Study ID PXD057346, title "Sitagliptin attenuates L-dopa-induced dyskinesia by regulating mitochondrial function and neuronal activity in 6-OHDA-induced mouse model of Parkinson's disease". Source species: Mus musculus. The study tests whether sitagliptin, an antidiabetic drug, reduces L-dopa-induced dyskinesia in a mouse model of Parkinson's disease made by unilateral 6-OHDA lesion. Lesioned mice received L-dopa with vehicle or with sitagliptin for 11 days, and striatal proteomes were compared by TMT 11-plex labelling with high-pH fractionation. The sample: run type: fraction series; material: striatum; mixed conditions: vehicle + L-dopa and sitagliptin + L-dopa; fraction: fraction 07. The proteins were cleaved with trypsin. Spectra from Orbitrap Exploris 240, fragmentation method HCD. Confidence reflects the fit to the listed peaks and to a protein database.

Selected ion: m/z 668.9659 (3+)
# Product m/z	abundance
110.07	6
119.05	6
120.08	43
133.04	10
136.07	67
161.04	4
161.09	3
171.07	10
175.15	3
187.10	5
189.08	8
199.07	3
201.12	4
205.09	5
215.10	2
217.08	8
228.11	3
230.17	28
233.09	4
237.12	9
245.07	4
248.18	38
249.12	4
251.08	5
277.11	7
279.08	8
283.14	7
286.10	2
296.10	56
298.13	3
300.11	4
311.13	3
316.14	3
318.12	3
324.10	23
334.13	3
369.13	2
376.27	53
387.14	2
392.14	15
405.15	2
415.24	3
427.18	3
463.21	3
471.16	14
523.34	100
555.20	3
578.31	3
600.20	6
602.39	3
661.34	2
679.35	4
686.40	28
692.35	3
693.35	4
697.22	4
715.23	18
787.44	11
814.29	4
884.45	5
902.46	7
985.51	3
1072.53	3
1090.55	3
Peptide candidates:
1. C[Carbamidomethyl]YFEDVTSTDTYFK[TMT6plex], 0.99
PTMs: carbamidomethylation on C1 and a TMT 6/10/11-plex tag on K14; Formula: C88[13C]4H130N17[15N]O30S; Mass error: -13.3 ppm; Matched intensity: 82%; Backbone bonds with an ion: 11 of 13; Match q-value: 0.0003; Protein match: Synaptic vesicle glycoprotein 2B (Sv2b, Q8BG39); Organism: Mus musculus; Precursor neutral mass: 2003.876 Da
Peak labels: 120.08 is F immonium; 133.04 is a1; 136.07 is Y immonium; 161.09 is int(TS-CO); 171.07 is int(TS-H2O); 187.10 is int(DV-CO); 189.08 is int(TS); 199.07 is int(TD-H2O); 201.12 is int(VT); 215.10 is int(DV); 217.08 is int(TD); 230.17 is cleaved tag; 245.07 is int(ED); 249.12 is int(FE-CO); 277.11 is int(FE); 283.14 is int(YF-CO); 296.10 is a2; 298.13 is int(DVT-H2O); 300.11 is int(TDT-H2O); 311.13 is int(YF); 316.14 is int(DVT); 318.12 is int(TDT); 324.10 is b2; 376.27 is y1; 392.14 is int(FED); 405.15 is int(TSTD); 471.16 is b3; 523.34 is y2; 555.20 is int(YFED); 600.20 is b4; 686.40 is y3; 697.22 is b5-H2O; 715.23 is b5; 787.44 is y4; 814.29 is b6; 884.45 is y5-H2O; 902.46 is y5; 985.51 is y6-H2O; 1072.53 is y7-H2O; 1090.55 is y7